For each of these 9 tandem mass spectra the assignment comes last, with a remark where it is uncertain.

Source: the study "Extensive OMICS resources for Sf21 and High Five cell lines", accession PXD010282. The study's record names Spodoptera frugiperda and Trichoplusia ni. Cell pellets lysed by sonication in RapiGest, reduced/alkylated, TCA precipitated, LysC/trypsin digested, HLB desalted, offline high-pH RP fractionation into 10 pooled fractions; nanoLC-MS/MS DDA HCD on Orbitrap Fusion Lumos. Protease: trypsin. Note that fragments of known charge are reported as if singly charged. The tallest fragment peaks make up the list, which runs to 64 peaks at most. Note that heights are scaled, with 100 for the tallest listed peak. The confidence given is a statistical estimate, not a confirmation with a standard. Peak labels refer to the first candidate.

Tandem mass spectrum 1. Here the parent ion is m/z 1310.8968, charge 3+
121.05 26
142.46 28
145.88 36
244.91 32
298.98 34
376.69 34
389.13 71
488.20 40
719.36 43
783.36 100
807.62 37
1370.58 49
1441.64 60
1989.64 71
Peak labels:
m/z 389.13: b(4)
m/z 488.20: b(5)
m/z 719.36: y(7)-CH4SO
m/z 783.36: y(7)
m/z 1370.58: y(13)
m/z 1441.64: y(14)
Top candidate: SDADVQDVSYHTPENTNDTAAQEANTDSGISSM(+15.99)SVEK at M+1
Est. probability: 0.60
Runners-up: none

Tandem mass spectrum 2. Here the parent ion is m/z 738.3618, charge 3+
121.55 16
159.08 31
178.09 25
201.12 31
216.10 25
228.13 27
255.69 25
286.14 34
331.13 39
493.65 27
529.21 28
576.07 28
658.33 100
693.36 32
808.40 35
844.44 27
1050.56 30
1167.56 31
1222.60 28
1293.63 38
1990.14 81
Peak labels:
m/z 216.10: b(2)
m/z 331.13: b(3)
m/z 693.36: y(5)
m/z 808.40: y(6)
m/z 1222.60: y(10)
m/z 1293.63: y(11)
Top candidate: TNDIDVYVASAQKN(+0.98)FLEER
Est. probability: 0.90
Runners-up: none

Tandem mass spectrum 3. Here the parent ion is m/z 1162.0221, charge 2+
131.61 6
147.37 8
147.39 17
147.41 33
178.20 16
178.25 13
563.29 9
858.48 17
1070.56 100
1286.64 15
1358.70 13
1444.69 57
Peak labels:
m/z 858.48: y(7)
m/z 1070.56: y(9)
m/z 1286.64: y(11)
m/z 1444.69: y(13)
Top candidate: DSQSGGSGAMSASEPDLTQQVNR at M+1
Est. probability: 0.60
Runners-up: none

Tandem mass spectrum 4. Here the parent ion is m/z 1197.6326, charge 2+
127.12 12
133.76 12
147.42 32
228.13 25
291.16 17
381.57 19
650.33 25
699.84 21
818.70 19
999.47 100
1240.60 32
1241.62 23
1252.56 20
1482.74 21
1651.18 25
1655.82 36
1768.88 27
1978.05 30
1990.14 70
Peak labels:
m/z 228.13: b(2)
m/z 650.33: y(5)
m/z 999.47: y(8)
m/z 1240.60: y(10)
m/z 1482.74: y(12)
m/z 1978.05: y(17)
Top candidate: NISTPIITAELLQPHDQEFAR at M+1
Est. probability: 0.90
Runners-up: none

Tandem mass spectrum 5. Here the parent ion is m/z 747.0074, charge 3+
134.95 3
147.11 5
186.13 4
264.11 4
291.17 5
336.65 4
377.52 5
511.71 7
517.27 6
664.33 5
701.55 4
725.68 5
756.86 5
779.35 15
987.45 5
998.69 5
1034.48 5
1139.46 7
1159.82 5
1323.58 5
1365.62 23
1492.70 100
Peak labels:
m/z 147.11: y(1)
m/z 291.17: y(3)
m/z 511.71: b(9)-H2O++
m/z 517.27: y(5)
m/z 664.33: y(6)
m/z 779.35: y(7)
m/z 987.45: y(9)
m/z 1139.46: b(10)
m/z 1323.58: b(12)
Top candidate: YM(+15.99)DRGEGSQVIAHDFPEGSK
Est. probability: 0.90
Runners-up: none

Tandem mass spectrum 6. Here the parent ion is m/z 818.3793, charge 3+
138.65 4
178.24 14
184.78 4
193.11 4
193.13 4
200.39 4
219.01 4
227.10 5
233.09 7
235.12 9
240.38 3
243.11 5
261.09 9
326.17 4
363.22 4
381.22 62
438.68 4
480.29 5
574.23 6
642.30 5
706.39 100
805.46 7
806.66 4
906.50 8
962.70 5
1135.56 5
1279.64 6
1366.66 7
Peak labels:
m/z 227.10: int PE
m/z 233.09: a(2)
m/z 235.12: int PH
m/z 243.11: int NQ
m/z 261.09: b(2)
m/z 326.17: int VPE
m/z 363.22: y(3)-H2O
m/z 381.22: y(3)
m/z 480.29: y(4)
m/z 574.23: b(5)
m/z 706.39: y(6)
m/z 805.46: y(7)
m/z 906.50: y(8)
m/z 1135.56: y(10)
m/z 1279.64: y(12)
m/z 1366.66: y(13)
Top candidate: MENQAIEAEASGSNN(+0.98)TVPEVPHK
Est. probability: 0.50
Runners-up: MENQAIEAEASGSN(+0.98)NTVPEVPHK 0.35
Too few site-determining ions to place the modification firmly.

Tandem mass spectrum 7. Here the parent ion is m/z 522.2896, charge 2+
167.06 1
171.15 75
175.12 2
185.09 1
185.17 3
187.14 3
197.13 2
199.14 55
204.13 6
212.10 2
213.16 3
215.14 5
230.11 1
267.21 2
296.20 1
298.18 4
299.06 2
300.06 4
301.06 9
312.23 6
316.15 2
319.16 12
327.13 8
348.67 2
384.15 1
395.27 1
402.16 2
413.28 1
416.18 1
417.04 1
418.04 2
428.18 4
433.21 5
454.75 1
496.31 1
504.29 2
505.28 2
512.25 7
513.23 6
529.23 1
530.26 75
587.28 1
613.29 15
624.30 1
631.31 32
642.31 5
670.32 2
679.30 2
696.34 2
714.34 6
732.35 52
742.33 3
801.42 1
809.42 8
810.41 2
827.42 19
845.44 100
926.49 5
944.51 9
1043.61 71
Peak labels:
m/z 171.15: a(2)
m/z 185.17: int VL-CO
m/z 187.14: int LT-CO
m/z 197.13: int LT-H2O
m/z 199.14: b(2)
m/z 204.13: y(2)
m/z 212.10: int PN
m/z 213.16: int VL
m/z 215.14: int LT
m/z 312.23: b(3)
m/z 316.15: y(6)++
m/z 319.16: y(3)
m/z 327.13: int PNN(+0.98)
m/z 384.15: int PNN(+0.98)G
m/z 395.27: b(4)-H2O
m/z 413.28: b(4)
m/z 416.18: y(4)-NH3
m/z 428.18: int TPNN(+0.98)
m/z 433.21: y(4)
m/z 496.31: b(5)-H2O
m/z 513.23: y(5)-NH3
m/z 530.26: y(5)
m/z 613.29: y(6)-H2O
m/z 631.31: y(6)
m/z 714.34: y(7)-H2O
m/z 732.35: y(7)
m/z 827.42: y(8)-H2O
m/z 845.44: y(8)
m/z 926.49: y(9)-H2O
m/z 944.51: y(9)
Top candidate: VVLTTPNN(+0.98)GK
Est. probability: 0.99
Runners-up: none

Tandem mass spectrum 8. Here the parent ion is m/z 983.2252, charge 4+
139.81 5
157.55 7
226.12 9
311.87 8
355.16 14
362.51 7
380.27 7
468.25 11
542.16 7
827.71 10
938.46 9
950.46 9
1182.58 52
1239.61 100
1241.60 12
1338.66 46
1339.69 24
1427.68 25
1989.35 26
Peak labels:
m/z 226.12: int QP
m/z 468.25: b(4)
m/z 938.46: y(8)
m/z 950.46: b(8)
m/z 1182.58: y(10)
m/z 1239.61: y(11)
m/z 1338.66: y(12)
Top candidate: LPEQPQQQ(+0.98)QPGGQQQDHDTTVHIVGPFYSVQSAQR
Est. probability: 0.10
Runners-up: LPEQPQQ(+0.98)QQPGGQQQDHDTTVHIVGPFYSVQSAQR 0.10; LPEQPQ(+0.98)QQQPGGQQQDHDTTVHIVGPFYSVQSAQR 0.10; LPEQPQQQQ(+0.98)PGGQQQDHDTTVHIVGPFYSVQSAQR 0.05

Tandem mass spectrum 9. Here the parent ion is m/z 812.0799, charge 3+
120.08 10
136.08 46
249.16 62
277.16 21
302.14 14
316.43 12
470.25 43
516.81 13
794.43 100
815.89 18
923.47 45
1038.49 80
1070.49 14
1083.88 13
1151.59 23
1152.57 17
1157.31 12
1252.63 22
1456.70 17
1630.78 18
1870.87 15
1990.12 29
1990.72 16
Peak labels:
m/z 120.08: immonium F
m/z 136.08: immonium Y
m/z 249.16: a(2)
m/z 277.16: b(2)
m/z 302.14: int ETA
m/z 470.25: y(4)
m/z 794.43: y(7)
m/z 815.89: y(15)++
m/z 923.47: y(8)
m/z 1038.49: y(9)
m/z 1151.59: y(10)
m/z 1152.57: y(21)-NH3++
m/z 1252.63: y(11)
m/z 1456.70: y(13)
m/z 1630.78: y(15)
Top candidate: LYETALLSSGFTLDEPQVHASR
Est. probability: 0.90
Runners-up: none